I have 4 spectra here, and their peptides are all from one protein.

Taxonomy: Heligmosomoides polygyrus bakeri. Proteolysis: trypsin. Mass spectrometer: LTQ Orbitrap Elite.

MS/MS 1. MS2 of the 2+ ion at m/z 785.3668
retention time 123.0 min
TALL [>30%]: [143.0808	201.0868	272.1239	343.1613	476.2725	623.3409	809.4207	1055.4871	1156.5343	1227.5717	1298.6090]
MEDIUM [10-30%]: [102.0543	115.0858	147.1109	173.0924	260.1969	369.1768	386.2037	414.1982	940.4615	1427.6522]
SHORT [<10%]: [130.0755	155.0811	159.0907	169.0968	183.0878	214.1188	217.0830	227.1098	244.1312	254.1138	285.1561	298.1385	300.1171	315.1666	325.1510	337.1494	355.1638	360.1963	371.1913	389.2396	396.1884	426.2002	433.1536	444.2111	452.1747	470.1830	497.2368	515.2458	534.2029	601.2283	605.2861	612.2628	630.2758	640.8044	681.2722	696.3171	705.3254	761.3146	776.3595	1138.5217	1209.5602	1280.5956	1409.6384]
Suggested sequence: AAEAATDMWFSELK
Confidence: almost certain, 99%
Fragment assignments: {"imm E": 102.0543, "a2": 115.0858, "b2": 143.0808, "y1": 147.1109, "internal-AT-H2O": 155.0811, "imm W": 159.0907, "internal-AT": 173.0924, "internal-AE": 201.0868, "internal-TD": 217.0830, "a3": 244.1312, "b3-H2O": 254.1138, "y2": 260.1969, "b3": 272.1239, "a4": 315.1666, "b4-H2O": 325.1510, "b4": 343.1613, "a5": 386.2037, "y3": 389.2396, "b5-H2O": 396.1884, "b5": 414.1982, "internal-DMW": 433.1536, "y4": 476.2725, "b6-H2O": 497.2368, "b6": 515.2458, "internal-TDMW": 534.2029, "y10-H2O 2+": 605.2861, "b7-H2O": 612.2628, "y5": 623.3409, "b7": 630.2758, "y11-H2O 2+": 640.8044, "y12-H2O 2+": 705.3254, "b8": 761.3146, "precursor-H2O 2+": 776.3595, "y6": 809.4207, "y7": 940.4615, "y8": 1055.4871, "y9-H2O": 1138.5217, "y9": 1156.5343, "y10-H2O": 1209.5602, "y10": 1227.5717, "y11-H2O": 1280.5956, "y11": 1298.6090, "y12-H2O": 1409.6384, "y12": 1427.6522}

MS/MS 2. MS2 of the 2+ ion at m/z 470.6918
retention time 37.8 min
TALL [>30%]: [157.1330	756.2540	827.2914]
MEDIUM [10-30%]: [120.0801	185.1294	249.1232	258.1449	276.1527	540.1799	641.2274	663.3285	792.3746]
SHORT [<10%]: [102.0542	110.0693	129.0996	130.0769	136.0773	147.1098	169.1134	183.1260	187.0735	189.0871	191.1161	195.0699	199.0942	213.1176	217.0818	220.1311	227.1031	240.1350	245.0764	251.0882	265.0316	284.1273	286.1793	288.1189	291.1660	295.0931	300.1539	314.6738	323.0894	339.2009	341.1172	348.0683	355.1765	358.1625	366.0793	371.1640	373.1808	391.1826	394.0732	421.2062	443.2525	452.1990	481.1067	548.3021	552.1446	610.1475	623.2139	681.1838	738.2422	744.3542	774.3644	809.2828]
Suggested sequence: IADTC(+45.99)DEK
Confidence: almost certain, 99%
Fragment assignments: {"imm E": 102.0542, "a2": 157.1330, "b2": 185.1294, "internal-AD": 187.0735, "internal-DT-CO": 189.0871, "internal-DT": 217.0818, "internal-DE": 245.0764, "y2-H2O": 258.1449, "internal-C(+45.99)D": 265.0316, "y2": 276.1527, "internal-ADT": 288.1189, "b3": 300.1539, "internal-DTC(+45.99)-H2O": 348.0683, "internal-DTC(+45.99)": 366.0793, "y3": 391.1826, "internal-C(+45.99)DE": 394.0732, "internal-DTC(+45.99)D": 481.1067, "y4": 540.1799, "y5-H2O": 623.2139, "y5": 641.2274, "y6-H2O": 738.2422, "y6": 756.2540, "y7-H2O": 809.2828, "y7": 827.2914}

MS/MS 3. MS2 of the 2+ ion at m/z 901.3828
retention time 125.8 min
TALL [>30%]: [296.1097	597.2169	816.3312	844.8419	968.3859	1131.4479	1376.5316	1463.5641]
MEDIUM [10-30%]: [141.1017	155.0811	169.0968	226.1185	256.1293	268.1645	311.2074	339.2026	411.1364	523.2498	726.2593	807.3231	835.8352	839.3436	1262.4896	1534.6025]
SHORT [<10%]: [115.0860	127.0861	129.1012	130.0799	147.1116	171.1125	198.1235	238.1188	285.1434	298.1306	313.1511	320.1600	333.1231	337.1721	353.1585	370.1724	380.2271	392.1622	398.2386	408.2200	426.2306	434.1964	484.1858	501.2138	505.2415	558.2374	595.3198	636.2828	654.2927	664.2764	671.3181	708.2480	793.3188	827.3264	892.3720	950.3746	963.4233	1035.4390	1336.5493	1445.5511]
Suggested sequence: LGPASNMYELEWDC(+45.99)K
Confidence: almost certain, 99%
Fragment assignments: {"internal-GP-CO": 127.0861, "y1-H2O": 129.1012, "internal-PA-CO": 141.1017, "y1": 147.1116, "internal-GP": 155.0811, "internal-PA": 169.0968, "b2": 171.1125, "internal-GPA": 226.1185, "internal-PAS-H2O": 238.1188, "internal-PAS": 256.1293, "b3": 268.1645, "y2": 296.1097, "a4": 311.2074, "internal-GPAS": 313.1511, "internal-SNM": 333.1231, "b4": 339.2026, "internal-PASN": 370.1724, "a5": 398.2386, "b5-H2O": 408.2200, "y3": 411.1364, "b5": 426.2306, "internal-PASNM": 501.2138, "b6-NH3": 523.2498, "y4": 597.2169, "b7-NH3": 654.2927, "internal-PASNMY": 664.2764, "b7": 671.3181, "y5-H2O": 708.2480, "y5": 726.2593, "y13-H2O 2+": 807.3231, "y13 2+": 816.3312, "y14-H2O 2+": 835.8352, "y6": 839.3436, "y14 2+": 844.8419, "precursor-H2O 2+": 892.3720, "y7-H2O": 950.3746, "b9": 963.4233, "y7": 968.3859, "y8": 1131.4479, "y9": 1262.4896, "y10": 1376.5316, "y11-H2O": 1445.5511, "y11": 1463.5641, "y12": 1534.6025}

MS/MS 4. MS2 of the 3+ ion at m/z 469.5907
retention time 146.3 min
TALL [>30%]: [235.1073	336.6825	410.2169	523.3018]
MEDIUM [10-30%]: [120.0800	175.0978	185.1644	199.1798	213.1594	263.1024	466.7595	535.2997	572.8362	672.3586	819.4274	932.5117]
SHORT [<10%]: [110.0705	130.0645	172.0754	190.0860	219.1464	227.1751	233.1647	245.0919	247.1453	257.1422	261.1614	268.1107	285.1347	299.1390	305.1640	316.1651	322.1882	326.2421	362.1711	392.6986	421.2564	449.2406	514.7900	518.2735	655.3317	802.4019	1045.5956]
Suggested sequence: DFVLLFHNVFR
Confidence: almost certain, 99%
Fragment assignments: {"imm H": 110.0705, "imm F": 120.0800, "internal-VL-CO": 185.1644, "internal-LL-CO": 199.1798, "internal-VL": 213.1594, "internal-LL": 227.1751, "internal-LF-CO": 233.1647, "a2": 235.1073, "b2-H2O": 245.0919, "internal-FV": 247.1453, "internal-FH-CO": 257.1422, "internal-LF": 261.1614, "b2": 263.1024, "internal-FH": 285.1347, "y2-NH3": 305.1640, "y2": 322.1882, "internal-VLL": 326.2421, "y5 2+": 336.6825, "b3": 362.1711, "y6 2+": 410.2169, "y3": 421.2564, "y7 2+": 466.7595, "y8-NH3 2+": 514.7900, "y4-NH3": 518.2735, "y8 2+": 523.3018, "y4": 535.2997, "y9 2+": 572.8362, "y5-NH3": 655.3317, "y5": 672.3586, "y6-NH3": 802.4019, "y6": 819.4274, "y7": 932.5117, "y8": 1045.5956}

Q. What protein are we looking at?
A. Venom allergen/ancylostoma secreted protein-like 3 isoform 1 (G4XWX0).

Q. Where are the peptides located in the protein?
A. DFVLLFHNVFR (37-47), LGPASNMYELEWDCK (64-78), IADTCDEK (86-93), AAEAATDMWFSELK (348-361).

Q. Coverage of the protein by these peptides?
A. covered=48; length=469 residues; coverage=10%